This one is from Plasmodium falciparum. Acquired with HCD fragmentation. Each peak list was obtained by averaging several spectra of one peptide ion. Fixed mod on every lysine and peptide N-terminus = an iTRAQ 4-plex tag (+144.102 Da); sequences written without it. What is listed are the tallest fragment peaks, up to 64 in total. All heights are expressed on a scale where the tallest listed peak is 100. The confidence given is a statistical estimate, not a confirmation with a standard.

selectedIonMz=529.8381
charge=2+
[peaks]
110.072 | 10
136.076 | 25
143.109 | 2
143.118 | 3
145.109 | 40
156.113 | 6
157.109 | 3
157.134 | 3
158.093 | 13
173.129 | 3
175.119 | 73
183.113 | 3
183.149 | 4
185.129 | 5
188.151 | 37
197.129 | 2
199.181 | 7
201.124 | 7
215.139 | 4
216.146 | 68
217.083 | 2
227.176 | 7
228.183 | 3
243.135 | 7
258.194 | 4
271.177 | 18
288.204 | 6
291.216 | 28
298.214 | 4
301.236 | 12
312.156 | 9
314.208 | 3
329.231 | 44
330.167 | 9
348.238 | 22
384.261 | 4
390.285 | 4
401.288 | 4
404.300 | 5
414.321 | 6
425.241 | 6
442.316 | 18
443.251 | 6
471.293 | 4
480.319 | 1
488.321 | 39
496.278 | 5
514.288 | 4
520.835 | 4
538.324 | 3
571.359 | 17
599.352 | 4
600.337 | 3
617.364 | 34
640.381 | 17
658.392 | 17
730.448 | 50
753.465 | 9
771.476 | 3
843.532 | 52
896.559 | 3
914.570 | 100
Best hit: AIIESLLR
Chance of being right: 0.99
Bonds covered: 7 of 7; Order taken from the database: none
Annotated peaks: 145.11 -> tag ion, 157.11 -> y1-H2O, 158.09 -> y1-NH3, 173.13 -> int(SL-CO), 175.12 -> y1, 183.11 -> int(SL-H2O), 188.15 -> a1, 199.18 -> int(II-CO), 201.12 -> int(SL), 215.14 -> int(IE-CO), 216.15 -> b1, 217.08 -> int(ES), 227.18 -> int(II), 243.14 -> int(IE), 271.18 -> y2-NH3, 288.20 -> y2, 301.24 -> a2, 312.16 -> int(IES-H2O), 314.21 -> int(SLL), 329.23 -> b2, 330.17 -> int(IES), 384.26 -> y3-NH3, 401.29 -> y3, 414.32 -> a3, 442.32 -> b3, 443.25 -> int(IIES), 471.29 -> y4-NH3, 488.32 -> y4, 520.84 -> parent-H2O++, 571.36 -> b4, 599.35 -> y5-H2O, 600.34 -> y5-NH3, 617.36 -> y5, 640.38 -> b5-H2O, 658.39 -> b5, 730.45 -> y6, 753.47 -> b6-H2O, 771.48 -> b6, 843.53 -> y7